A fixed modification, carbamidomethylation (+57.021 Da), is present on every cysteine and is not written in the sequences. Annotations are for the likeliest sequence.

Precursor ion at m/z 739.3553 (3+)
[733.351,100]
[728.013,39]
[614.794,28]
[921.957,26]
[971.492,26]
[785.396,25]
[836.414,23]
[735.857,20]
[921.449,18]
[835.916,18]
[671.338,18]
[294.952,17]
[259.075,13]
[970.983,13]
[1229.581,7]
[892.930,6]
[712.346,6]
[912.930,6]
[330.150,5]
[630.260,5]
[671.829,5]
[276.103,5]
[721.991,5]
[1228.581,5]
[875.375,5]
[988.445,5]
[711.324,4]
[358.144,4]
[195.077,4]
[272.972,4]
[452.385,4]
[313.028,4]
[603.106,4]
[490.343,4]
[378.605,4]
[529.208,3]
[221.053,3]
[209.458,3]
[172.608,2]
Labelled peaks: 259.075 [b2-NH3] | 276.103 [b2] | 358.144 [b3-NH3] | 529.208 [b5-NH3] | 614.794 [y10^2+] | 630.260 [b6-NH3] | 671.338 [y11^2+] | 733.351 [p-H2O^3+] | 735.857 [y12^2+] | 785.396 [y13^2+] | 835.916 [y14^2+] | 836.414 [y14^2+ iso1] | 892.930 [y15^2+] | 912.930 [y16-NH3^2+] | 921.449 [y16^2+] | 921.957 [y16^2+ iso1] | 970.983 [y17^2+] | 971.492 [y17^2+ iso1] | 1228.581 [y10] | 1229.581 [y10 iso1]
Putative peptide: QM[+15.9949]VGNTVELPEEENTPEKR
Confidence: strong, 90%
Modifications: oxidation on M2 | Elemental formula: C91H150N26O36S | Precursor error: +0.6 ppm | Protein: Neuronal calcium sensor 1 (NCS1, P62166) | Precursor neutral mass: 2215.044 Da

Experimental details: The sample material stems from Homo sapiens. These are HCD spectra.